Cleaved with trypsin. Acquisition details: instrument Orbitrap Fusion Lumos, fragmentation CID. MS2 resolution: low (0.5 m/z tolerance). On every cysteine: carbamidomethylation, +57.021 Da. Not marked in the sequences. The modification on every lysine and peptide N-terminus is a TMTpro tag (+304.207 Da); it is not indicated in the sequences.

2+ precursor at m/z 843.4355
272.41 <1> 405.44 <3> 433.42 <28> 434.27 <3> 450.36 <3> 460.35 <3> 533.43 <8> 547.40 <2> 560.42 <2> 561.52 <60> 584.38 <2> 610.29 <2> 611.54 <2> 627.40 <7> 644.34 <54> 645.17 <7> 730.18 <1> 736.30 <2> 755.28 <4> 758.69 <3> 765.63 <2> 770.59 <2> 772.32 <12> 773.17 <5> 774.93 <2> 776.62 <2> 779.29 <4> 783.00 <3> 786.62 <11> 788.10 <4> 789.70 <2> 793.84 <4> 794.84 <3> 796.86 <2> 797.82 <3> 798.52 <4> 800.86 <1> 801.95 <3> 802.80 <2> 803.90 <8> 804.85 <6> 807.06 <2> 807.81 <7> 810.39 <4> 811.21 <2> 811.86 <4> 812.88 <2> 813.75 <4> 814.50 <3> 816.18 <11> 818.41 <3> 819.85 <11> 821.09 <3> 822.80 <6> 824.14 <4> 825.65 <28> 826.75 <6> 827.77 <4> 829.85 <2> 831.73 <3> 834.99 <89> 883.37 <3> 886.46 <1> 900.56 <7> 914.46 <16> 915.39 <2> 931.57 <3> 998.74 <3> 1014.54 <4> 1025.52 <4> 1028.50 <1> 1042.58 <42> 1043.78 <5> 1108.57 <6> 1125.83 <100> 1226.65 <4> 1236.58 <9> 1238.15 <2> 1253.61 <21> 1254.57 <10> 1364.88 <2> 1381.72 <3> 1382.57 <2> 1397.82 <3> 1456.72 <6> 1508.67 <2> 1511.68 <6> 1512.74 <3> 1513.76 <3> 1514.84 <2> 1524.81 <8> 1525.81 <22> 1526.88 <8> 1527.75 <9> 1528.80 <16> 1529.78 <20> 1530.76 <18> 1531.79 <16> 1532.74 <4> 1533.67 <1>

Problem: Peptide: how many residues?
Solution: Peptide length = 12 residues.

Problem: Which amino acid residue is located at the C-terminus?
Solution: Arginine [R].

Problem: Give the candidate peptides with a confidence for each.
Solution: QQPQQQPSGNNR
Chance of being right: 99%
Also possible: none

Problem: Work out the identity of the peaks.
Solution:
a1: 405.44
b1: 433.42
b1 isotope: 434.27
y4: 460.35
a2: 533.43
y5: 547.40
b2: 561.52
y6: 644.34
y6 isotope: 645.17
y7-NH3: 755.28
y7: 772.32
y7 isotope: 773.17
b4: 786.62
y8-NH3: 883.37
y8: 900.56
b5: 914.46
b5 isotope: 915.39
b6-NH3: 1025.52
b6: 1042.58
b6 isotope: 1043.78
y10-NH3: 1108.57
y10: 1125.83
b8: 1226.65
y11-NH3: 1236.58
y11: 1253.61
y11 isotope: 1254.57
b10: 1397.82
b11: 1511.68
b11 isotope: 1512.74

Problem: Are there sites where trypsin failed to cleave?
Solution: No, none.

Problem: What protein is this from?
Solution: Nucleoporin NUP42 (NUP42, O15504), residues 33 to 44.

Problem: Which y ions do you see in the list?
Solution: y4, y5, y6, y7, y8, y10 and y11.